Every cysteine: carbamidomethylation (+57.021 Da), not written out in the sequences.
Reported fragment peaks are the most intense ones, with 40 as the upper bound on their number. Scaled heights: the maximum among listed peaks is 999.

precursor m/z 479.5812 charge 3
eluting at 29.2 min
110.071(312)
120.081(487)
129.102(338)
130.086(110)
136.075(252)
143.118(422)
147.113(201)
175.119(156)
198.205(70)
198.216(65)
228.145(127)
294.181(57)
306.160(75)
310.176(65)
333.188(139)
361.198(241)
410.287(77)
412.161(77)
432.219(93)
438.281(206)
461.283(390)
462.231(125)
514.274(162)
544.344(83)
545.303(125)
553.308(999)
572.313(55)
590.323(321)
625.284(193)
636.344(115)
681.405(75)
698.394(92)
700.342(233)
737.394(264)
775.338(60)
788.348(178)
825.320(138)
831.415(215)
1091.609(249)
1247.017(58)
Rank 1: RAPIDM(+15.99)FEGTRK
Estimated probability: 99%
Mods: oxidation on M6
Calculated monoisotopic mass: 1435.7242 Da
Precursor error: -1.7 ppm
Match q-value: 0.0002
Interpreted peaks:
120.081 imm. F
129.102 y1-H2O
130.086 y1-NH3
147.113 y1
228.145 b2
410.287 a4
438.281 b4
461.283 y4
553.308 b5
572.313 y5-H2O
590.323 y5
636.344 b6-CH4SO
700.342 b6
737.394 y6

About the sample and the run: Sample: Schistosoma mansoni. The sample: material: esophageal fragment of adult worm; time: adult, 45 days after mouse infection. The protein sample was treated with trypsin for digestion. Instrument: Q Exactive HF.